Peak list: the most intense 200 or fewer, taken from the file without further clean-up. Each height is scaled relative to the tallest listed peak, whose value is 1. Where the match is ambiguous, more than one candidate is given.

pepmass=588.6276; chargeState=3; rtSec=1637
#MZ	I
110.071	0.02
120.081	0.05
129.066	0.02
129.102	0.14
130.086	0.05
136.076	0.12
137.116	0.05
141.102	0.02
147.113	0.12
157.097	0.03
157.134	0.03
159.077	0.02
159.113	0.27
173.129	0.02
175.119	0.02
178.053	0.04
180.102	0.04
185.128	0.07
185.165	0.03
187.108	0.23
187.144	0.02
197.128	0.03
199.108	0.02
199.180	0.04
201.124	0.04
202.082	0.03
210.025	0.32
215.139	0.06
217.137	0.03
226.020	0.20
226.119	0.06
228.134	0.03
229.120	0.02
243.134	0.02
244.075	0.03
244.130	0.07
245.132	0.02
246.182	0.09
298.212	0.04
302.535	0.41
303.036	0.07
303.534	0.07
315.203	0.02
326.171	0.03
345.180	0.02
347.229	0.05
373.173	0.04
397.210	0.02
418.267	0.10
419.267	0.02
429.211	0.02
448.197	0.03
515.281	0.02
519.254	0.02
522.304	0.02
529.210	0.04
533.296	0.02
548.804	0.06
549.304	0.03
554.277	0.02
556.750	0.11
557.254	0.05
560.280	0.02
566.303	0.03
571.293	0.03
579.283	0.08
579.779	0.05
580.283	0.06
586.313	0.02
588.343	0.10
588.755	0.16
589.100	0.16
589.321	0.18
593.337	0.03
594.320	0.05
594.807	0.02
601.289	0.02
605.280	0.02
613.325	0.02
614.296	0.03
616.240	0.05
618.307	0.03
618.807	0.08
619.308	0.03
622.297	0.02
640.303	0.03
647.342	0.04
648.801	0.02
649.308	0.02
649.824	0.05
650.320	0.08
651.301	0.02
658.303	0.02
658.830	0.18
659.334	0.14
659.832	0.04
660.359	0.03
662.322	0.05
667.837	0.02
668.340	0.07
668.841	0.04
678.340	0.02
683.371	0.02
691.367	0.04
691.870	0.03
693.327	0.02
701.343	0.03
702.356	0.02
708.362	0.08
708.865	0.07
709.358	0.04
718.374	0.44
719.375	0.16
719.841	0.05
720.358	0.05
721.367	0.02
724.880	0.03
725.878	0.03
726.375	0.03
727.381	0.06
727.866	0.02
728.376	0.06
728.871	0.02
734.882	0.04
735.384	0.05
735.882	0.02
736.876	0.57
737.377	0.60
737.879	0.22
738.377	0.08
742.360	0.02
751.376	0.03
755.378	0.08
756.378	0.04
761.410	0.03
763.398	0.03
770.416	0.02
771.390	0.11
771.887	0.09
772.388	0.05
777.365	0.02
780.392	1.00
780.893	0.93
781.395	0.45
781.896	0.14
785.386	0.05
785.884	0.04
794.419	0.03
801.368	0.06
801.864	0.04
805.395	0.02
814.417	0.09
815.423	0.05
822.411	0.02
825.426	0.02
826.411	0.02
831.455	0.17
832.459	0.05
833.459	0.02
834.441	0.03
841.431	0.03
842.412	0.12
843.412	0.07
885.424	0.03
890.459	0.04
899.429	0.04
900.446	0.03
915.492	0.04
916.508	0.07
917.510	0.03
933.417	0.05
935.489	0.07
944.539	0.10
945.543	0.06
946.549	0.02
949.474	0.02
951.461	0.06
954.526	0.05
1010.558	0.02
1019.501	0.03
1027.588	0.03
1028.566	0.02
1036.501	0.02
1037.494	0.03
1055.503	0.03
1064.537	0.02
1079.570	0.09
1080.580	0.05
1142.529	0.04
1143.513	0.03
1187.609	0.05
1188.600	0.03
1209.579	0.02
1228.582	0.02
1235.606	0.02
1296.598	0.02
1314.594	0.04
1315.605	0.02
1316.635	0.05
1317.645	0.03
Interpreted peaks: 147.113 is y1 +K | 246.182 is y2 +V | 347.229 is y3 +T | 418.267 is y4 +A | 533.296 is y5 +D | 647.342 is y6 +N | 718.374 is y7 +A | 831.455 is y8 +I | 944.539 is y9 +I | 1235.606 is y11 +C[Carbamidomethyl]M | 618.307 is y11++ | 187.108 is b2 +VS | 244.130 is b3 +G | 933.417 is b8 | 129.102 is y1-H2O | 130.086 is y1-NH3 | 201.124 is y4-NH3++ | 515.281 is y5-H2O | 701.343 is y7-NH3 | 226.119 is b3-H2O | 159.113 is a2 | 298.212 is internal IIA | 245.132 is b3 isotope | 419.267 is y4 isotope | 719.375 is y7 isotope | 832.459 is y8 isotope | 833.459 is y8 2nd isotope | 945.543 is y9 isotope | 946.549 is y9 2nd isotope
Peptide candidates:
1) VSGVE[Carbamidomethyl]C[Carbamidomethyl]MIIANDATVK, probability 0.40
2) VSGVEC[Carbamidomethyl]M[Carbamidomethyl]IIANDATVK, probability 0.25
3) [Carbamidomethyl]-VSGVEC[Carbamidomethyl]MIIANDATVK, probability 0.05
Same sequence; the site is what is uncertain.
Precursor neutral mass: 1762.861 Da

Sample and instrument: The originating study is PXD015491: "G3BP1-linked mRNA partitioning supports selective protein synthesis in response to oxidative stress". Species sampled: Homo sapiens. Conditions of this sample: strain: PC-3; material: cells; extract: streptavidin pull-down of APEX-biotinylated proteins; silac mix: light empty-vector APEX control and heavy APEX-G3BP1. Proteolytic enzyme: trypsin. How were the spectra acquired? On Orbitrap Fusion Lumos, using HCD.